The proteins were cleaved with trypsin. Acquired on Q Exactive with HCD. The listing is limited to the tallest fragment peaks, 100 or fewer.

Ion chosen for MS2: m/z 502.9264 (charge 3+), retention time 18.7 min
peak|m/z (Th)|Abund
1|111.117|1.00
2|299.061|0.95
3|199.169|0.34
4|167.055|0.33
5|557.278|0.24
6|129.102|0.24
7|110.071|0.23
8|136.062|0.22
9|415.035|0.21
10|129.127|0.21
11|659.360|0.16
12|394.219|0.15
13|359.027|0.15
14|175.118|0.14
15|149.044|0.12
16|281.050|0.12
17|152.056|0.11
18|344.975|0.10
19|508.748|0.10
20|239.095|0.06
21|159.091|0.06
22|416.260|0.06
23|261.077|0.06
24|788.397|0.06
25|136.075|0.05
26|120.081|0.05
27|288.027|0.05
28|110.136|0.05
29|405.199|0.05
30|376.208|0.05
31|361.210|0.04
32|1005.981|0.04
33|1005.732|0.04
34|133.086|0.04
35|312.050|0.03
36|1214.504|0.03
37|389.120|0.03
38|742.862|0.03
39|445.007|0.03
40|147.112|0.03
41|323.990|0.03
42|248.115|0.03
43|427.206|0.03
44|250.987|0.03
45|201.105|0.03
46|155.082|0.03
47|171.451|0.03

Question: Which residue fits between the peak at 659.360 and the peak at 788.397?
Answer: Gap 129.037: glutamate (E), residue mass 129.043.

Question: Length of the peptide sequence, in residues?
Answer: It contains 12 residues.

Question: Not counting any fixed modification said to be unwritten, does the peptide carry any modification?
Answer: The answer is no.

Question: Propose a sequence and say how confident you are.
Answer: KQHPPMEGWIQR [confident]

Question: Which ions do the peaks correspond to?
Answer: {"y1": 175.118, "y3": 416.260, "y5": 659.360, "y6": 788.397, "y8++": 508.748, "y9++": 557.278, "b3": 394.219, "b2-H2O++": 120.081, "b3-H2O": 376.208, "imm(H)": 110.071, "imm(W)": 159.091}

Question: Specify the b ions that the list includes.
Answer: b3.

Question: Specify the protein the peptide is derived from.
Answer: M28-family zinc peptidase (CCNA_03205, A0A0H3CE84), residues 237 to 248.